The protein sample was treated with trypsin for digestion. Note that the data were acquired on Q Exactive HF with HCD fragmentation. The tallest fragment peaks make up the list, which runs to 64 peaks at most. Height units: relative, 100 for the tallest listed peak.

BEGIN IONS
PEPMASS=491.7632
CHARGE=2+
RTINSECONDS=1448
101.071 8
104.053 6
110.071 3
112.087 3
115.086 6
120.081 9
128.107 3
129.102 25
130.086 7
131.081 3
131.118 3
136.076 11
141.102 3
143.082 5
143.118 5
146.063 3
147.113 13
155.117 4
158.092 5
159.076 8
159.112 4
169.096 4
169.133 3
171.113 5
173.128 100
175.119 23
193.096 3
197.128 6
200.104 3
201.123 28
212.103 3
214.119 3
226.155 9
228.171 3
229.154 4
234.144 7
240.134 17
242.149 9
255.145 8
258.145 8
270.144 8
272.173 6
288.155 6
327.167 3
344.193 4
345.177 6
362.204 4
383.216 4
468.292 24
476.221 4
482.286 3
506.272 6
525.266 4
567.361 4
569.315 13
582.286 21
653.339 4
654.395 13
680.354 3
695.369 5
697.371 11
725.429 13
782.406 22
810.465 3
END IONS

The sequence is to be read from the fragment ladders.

The 2+ precursor ion, m/z 491.7632, has neutral mass 981.512 Da.

y ladder from the C-terminus, baseline water + proton = 19.018:
y1 147.113: +128.095 = K
y2 234.144: +87.031 = S
y3 362.204: +128.060 = Q
y4 525.266: +163.062 = Y
y5 582.286: +57.020 = G
y6 695.369: +113.083 = L/I
y7 782.406: +87.037 = S
The gap from the last y ion to the whole peptide (MH+) is 200.11, which corresponds to a gap (could be L/I + S, or T + V, in either order)

Series: b; read from: N-terminus; start: a proton (1.007):
b2 201.123: +200.116 = a gap (could be L/I + S, or T + V, in either order)
b3 288.155: +87.032 = S

Putting the steps together: [200.116]SLGYQSK. This is not a full sequence. Any L could be I.

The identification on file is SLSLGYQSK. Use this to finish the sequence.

SL weighs 200.116, for the gap of 200.116.
Whole peptide: calculated 981.513 Da, measured 981.512.

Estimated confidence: high
Matched peaks:
imm(Q): 101.071
y1-H2O: 129.102
y1-NH3: 130.086
imm(Y): 136.076
int(LG-CO): 143.118
y1: 147.113
int(LG): 171.113
a2: 173.128
b2: 201.123
y2: 234.144
int(SLG-H2O): 240.134
int(SLG): 258.145
b3-H2O: 270.144
b3: 288.155
y3-H2O: 344.193
y3-NH3: 345.177
y3: 362.204
y4: 525.266
y5: 582.286
y6: 695.369
y7: 782.406